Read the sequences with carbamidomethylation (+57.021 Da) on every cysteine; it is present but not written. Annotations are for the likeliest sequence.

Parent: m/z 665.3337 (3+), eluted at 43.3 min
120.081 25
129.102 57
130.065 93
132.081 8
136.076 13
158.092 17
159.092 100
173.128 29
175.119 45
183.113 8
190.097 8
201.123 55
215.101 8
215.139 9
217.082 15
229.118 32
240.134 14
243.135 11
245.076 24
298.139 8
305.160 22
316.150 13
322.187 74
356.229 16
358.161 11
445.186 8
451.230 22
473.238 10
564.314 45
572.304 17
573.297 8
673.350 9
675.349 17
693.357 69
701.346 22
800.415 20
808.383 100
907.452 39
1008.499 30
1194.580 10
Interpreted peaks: y1 175.119 | y2 322.187 | y3 451.230 | y4 564.314 | y5 693.357 | y6 808.383 | y7 907.452 | y8 1008.499 | y9 1194.580 | b2 229.118 | b3 316.150 | b7 701.346 | b8 800.415 | y1-NH3 158.092 | y2-NH3 305.160 | y5-H2O 675.349 | b3-H2O 298.139 | a2 201.123 | a7 673.350 | internal-VD 215.101 | internal-EL-CO 215.139 | internal-ES 217.082 | internal-EL 243.135 | internal-DE 245.076 | internal-KGAV 356.229 | internal-DEL 358.161 | imm. F 120.081 | imm. W 159.092
Candidate sequences:
1) VESEKGAVWTVDELEFR, confident
Mods: none | Molecular formula: C89H136N22O30 | Calculated mass: 1992.9793 Da | Precursor error: -0.0 ppm | Bonds covered: 12 of 16 | Stretches of unproven order: V1-E2, E4-A7

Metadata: Frag. method: HCD. Sample: chemically synthesised peptides.